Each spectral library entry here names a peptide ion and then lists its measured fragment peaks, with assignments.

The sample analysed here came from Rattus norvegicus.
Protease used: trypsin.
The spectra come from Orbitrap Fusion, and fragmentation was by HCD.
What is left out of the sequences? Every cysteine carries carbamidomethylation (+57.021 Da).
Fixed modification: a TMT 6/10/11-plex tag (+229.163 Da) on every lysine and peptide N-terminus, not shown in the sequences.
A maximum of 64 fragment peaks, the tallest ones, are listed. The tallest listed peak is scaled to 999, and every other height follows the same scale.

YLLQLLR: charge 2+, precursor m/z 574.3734
120.081 264
125.071 64
136.076 78 Imm-Y
158.092 192 y1-NH3
159.092 132
175.119 691 y1
176.160 77
181.598 145
186.153 75
188.159 88
196.060 110
199.180 96
230.170 999 tag ion
242.150 97
248.181 775
271.176 137 y2-NH3
288.203 78 y2
343.254 93
344.213 84
355.234 82 int(LLQ)
365.239 358 a1
376.276 332
393.234 336 b1
401.286 66 y3
425.308 102
447.313 65
478.323 69 a2
482.281 178
482.616 77
482.951 65
491.282 200
491.614 83
491.948 71
506.318 438 b2
530.350 210
532.337 212
553.644 86
562.356 119
588.880 113
619.402 412 b3
620.405 448
633.391 72
636.428 85
642.430 84 y5
643.431 86
668.387 100
701.418 132
720.468 122
736.918 98
747.460 384 b4
748.463 724
755.513 86 y6
756.516 171
814.502 68
833.551 85
860.544 87 b5
861.547 291
919.579 210
973.587 87
976.600 79
989.614 72
990.615 790
993.624 473
994.623 552
Estimated probability: 99%

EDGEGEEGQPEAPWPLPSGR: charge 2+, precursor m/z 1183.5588
138.055 340
141.663 75
158.092 152 y1-NH3
159.092 108 Imm-W
162.664 70
175.119 353 y1
181.598 828
183.149 182 int(PL-CO)
185.092 89 int(PS)
187.071 97 int(GE)
188.160 121
199.108 84 int(PE-CO)
204.393 76
211.144 102 int(PL)
217.598 88
224.103 109 int(PSG-H2O)
227.103 186 int(PE)
230.170 999 tag ion
230.178 133
241.082 104
242.113 124 int(PSG)
248.181 336
253.282 75
256.144 152 int(PW-CO)
259.140 140
284.139 360 int(PW)
295.559 73
298.103 153
298.140 229 int(PEA)
302.146 143 y3-NH3
310.758 73
310.867 99
326.086 86
331.218 261 a1
344.076 70
356.193 254
359.213 336 b1
376.276 134
381.192 102 int(PWP)
399.199 589 y4-NH3
402.255 126
416.225 442 y4
418.097 78
474.241 619 b2
529.309 82 y5
531.261 151 b3
609.339 148 y6-NH3
626.363 387 y6
632.309 145 a4
660.305 270 b4
717.326 232 b5
818.376 122 a6
846.369 318 b6
909.495 283 y8
975.410 186 b7
980.531 377 y9
1032.434 105 b8
1049.461 150
1051.457 84
1132.493 143 a9
1160.491 430 b9
1206.627 190 y11
1391.712 95 y13
1505.790 103
Estimated probability: 99%